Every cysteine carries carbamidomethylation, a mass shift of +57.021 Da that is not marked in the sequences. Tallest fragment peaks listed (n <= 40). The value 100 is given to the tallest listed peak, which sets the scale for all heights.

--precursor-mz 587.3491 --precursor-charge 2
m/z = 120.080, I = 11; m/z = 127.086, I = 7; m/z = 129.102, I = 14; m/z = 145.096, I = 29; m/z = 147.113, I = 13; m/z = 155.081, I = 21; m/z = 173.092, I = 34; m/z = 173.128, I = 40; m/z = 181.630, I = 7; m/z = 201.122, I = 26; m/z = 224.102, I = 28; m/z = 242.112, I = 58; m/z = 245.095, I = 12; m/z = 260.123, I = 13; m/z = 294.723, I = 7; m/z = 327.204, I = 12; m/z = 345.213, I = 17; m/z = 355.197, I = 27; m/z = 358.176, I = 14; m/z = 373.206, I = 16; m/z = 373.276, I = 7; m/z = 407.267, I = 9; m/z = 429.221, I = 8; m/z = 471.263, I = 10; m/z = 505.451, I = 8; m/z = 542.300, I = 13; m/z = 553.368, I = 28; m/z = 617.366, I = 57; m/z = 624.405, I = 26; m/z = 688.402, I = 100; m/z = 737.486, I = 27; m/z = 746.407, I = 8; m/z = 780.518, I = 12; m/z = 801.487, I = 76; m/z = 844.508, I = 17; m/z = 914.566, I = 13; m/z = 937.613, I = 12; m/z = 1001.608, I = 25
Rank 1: ATSLIAPM[Oxidation]LLK
Probability: 0.99
Alternatives: none
PTMs: oxidation on M8; Molecular formula: C53H96N12O15S; Mass error: -0.2 ppm; Bonds covered: 7 of 10; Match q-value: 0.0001; Protein match: Glutathione-independent glyoxalase DJR-1.1 (djr-1.1, P90994); Location: 176-186; Protein's organism: Caenorhabditis elegans; Observed mass: 1172.684 Da; Order taken from the database: A1-T2, P7-M8
Assignments: y6 (688.402); y7 (801.487); b3-H2O (242.112); y5 (617.366); internal SL-CO (173.128); b2 (173.092); a2 (145.096); y5-CH4SO (553.368); b4-H2O (355.197); y7-CH4SO (737.486); internal SL (201.122); y6-CH4SO (624.405); y9 (1001.608); b2-H2O (155.081); a4 (345.213); b4 (373.206); internal PM[Oxidation]L (358.176); y1-H2O (129.102); y1 (147.113); b3 (260.123); y8 (914.566); internal PM[Oxidation] (245.095); internal PM[Oxidation]LL (471.263); y3 (373.276)

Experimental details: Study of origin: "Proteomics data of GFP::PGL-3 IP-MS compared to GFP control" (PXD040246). The sample was obtained from Caenorhabditis elegans. Sample conditions: material: embryos; treatment: heat stress (26 °C); extract: GFP-Trap immunoprecipitation. Proteins were cut into peptides with trypsin. Data were collected with HCD fragmentation on Orbitrap Exploris 480.